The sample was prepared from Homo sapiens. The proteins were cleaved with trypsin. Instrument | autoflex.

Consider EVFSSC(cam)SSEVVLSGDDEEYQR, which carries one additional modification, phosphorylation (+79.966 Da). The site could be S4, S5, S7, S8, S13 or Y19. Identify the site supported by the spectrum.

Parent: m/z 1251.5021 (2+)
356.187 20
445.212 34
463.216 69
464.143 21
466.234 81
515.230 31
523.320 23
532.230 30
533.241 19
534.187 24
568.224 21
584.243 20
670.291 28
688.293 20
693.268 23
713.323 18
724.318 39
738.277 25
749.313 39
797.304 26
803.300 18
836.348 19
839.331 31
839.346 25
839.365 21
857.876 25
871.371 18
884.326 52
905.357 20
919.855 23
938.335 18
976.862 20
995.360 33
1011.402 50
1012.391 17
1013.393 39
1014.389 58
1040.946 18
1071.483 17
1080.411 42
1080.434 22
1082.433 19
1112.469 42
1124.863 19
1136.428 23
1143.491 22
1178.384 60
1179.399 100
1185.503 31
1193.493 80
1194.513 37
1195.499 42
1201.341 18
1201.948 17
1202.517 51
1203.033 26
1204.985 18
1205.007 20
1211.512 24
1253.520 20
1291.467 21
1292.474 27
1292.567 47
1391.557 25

Localization to S13 is in line with b(8)+ at 884.326, b(9)+ at 1013.393 and y(9)+ at 1178.384; localization to S8 is not. The evidence from b(8)+ at 884.326, b(9)+ at 1013.393 and y(9)+ at 1178.384 fits S13 and not S7. y(3)+ at 466.234, y(5)+ at 724.318 and y(6)+ at 839.346 can be explained by S13 but not by Y19. The residue carrying it is S13: EVFSSC(cam)SSEVVLS(ph)GDDEEYQR.

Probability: 99%
Peak labels:
445.212 → b(4)-H2O+
463.216 → b(4)+
464.143 → internal C(cam)SSE
466.234 → y(3)+
532.230 → b(5)-H2O+
724.318 → y(5)+
797.304 → b(7)+
839.346 → y(6)+
884.326 → b(8)+
976.862 → y(16)++
995.360 → b(9)-H2O+
1011.402 → y(8)+
1013.393 → b(9)+
1080.434 → y(9)-H3PO4+
1178.384 → y(9)+
1193.493 → b(11)-H2O+
1202.517 → parent-H3PO4++
1211.512 → b(11)+
1291.467 → y(10)+
1292.474 → y(10)+ iso1
1292.567 → y(11)-H3PO4+